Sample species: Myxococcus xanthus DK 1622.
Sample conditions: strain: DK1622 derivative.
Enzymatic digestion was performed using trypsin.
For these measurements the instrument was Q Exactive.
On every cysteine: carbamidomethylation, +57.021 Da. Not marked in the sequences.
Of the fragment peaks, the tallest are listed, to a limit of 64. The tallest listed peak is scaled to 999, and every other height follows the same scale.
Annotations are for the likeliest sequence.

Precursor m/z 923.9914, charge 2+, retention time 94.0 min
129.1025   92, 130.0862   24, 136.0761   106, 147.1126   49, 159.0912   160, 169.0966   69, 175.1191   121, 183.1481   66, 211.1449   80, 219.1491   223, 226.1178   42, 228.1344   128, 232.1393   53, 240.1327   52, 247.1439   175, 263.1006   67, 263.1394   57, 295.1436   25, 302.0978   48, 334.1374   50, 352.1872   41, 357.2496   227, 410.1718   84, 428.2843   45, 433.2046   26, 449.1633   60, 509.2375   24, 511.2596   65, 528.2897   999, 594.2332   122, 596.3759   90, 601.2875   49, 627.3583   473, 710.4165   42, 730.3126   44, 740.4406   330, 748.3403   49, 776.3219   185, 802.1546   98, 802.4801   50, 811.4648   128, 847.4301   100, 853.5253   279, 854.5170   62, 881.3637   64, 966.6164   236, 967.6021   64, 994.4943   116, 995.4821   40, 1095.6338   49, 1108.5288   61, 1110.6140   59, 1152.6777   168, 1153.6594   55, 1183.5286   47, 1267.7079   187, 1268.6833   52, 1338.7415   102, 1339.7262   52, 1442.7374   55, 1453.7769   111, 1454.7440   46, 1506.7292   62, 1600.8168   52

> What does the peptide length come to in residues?
The peptide has 17 residues.

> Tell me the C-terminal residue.
Arginine [R].

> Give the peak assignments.
175.1191	y1+
232.1393	y2+
528.2897	y5+
627.3583	y6+
740.4406	y7+
853.5253	y8+
966.6164	y9+
1095.6338	y10+
1152.6777	y11+
1267.7079	y12+
1338.7415	y13+
1453.7769	y14+
1600.8168	y15+
247.1439	b2+
509.2375	b4+
881.3637	b8+
511.2596	y5-NH3+
219.1491	a2+
226.1178	int(PQ)
263.1006	int(FD)
295.1436	int(FF)
302.0978	int(DAD)
334.1374	int(FDA)
410.1718	int(FFD)
449.1633	int(FDAD)

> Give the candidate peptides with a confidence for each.
VFFDADGELLIVPQAGR, 0.99

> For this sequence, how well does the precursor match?
The error is +3.1 ppm, given a calculated m/z of 923.9885.

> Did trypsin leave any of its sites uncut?
Zero.